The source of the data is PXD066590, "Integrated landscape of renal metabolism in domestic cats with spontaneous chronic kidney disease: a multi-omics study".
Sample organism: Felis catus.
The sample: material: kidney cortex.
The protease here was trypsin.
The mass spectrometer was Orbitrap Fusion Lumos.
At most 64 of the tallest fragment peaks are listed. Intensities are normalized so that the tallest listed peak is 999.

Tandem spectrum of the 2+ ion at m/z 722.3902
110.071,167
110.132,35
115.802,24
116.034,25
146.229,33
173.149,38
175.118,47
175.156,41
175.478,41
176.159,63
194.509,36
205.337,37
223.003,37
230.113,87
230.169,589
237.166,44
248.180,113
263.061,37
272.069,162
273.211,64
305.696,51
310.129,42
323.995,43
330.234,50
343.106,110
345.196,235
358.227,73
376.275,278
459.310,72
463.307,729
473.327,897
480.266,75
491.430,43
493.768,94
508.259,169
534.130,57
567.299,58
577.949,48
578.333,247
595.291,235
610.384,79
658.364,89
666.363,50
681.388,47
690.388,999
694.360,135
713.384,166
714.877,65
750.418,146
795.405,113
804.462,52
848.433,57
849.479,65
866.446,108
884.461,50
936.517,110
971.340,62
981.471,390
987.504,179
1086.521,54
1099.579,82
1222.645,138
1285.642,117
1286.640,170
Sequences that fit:
#1 (+229.16)-DYSVTAN(+0.98)SK(+229.16) | almost certain
PTMs: a TMT 6/10/11-plex tag on the N-terminus, deamidation on N7 and a TMT 6/10/11-plex tag on K9; Calculated monoisotopic mass: 1442.7659 Da; Precursor mass error: -0.0 ppm; Intensity explained: 46%; Bonds covered: 8 of 8; From protein: L-lactate dehydrogenase (LDHB, A0ABI7YQD8); Taxon: Felis catus; Measured neutral mass: 1442.766 Da; Stretches of unproven order: none
Interpreted peaks: y(1) = 376.275; y(2) = 463.307; y(3) = 578.333; y(5) = 750.418; y(6) = 849.479; y(7) = 936.517; y(8) = 1099.579; b(1) = 345.196; b(2) = 508.259; b(3) = 595.291; b(4) = 694.360; b(5) = 795.405; b(6) = 866.446; b(7) = 981.471; b(6)-18 = 848.433; a(2) = 480.266; a(3) = 567.299; a(4) = 666.363; prec-18(2+) = 713.384; cleaved tag = 230.169